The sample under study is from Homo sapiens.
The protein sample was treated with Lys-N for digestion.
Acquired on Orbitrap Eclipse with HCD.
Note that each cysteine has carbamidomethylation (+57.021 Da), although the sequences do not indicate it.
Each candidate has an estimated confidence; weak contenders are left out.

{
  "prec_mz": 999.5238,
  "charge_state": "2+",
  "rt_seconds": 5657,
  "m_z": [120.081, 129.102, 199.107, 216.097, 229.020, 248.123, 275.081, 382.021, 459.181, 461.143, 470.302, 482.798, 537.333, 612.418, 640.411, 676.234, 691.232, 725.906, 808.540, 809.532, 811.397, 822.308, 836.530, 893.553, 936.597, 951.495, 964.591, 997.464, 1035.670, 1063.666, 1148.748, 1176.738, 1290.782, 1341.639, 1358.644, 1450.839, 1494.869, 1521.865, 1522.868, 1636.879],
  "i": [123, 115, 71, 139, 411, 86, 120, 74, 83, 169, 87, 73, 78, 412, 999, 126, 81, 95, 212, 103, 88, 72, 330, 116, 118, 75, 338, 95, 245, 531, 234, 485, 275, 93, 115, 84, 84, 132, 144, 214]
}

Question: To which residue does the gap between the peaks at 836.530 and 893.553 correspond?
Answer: The gap equals 57.023 and corresponds to glycine (G), which has a residue mass of 57.021.

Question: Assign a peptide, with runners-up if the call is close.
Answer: {"RISLGLPVGAVINCADNTGA": 0.99}

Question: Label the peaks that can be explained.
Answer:
248.123: y3
822.308: y8
1358.644: y14
470.302: b4
640.411: b6
836.530: b8
893.553: b9
964.591: b10
482.798: b10²⁺
1063.666: b11
1176.738: b12
1290.782: b13
725.906: b14²⁺
1521.865: b15
1636.879: b16
459.181: y5-H2O
691.232: y7-NH3
612.418: a6
808.540: a8
936.597: a10
1035.670: a11
1148.748: a12
216.097: int. NT
275.081: int. NC
461.143: int. NCAD
537.333: int. PVGAVI
1522.868: b15 iso1

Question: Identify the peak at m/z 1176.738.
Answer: What appears at m/z 1176.738 is b12, namely the first 12 residues (RISLGLPVGAVI), charge 1+.

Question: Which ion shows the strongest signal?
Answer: The identity of the m/z 640.411 peak is b6: the first 6 residues (RISLGL), charge 1+.

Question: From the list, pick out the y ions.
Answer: y3, y8 and y14.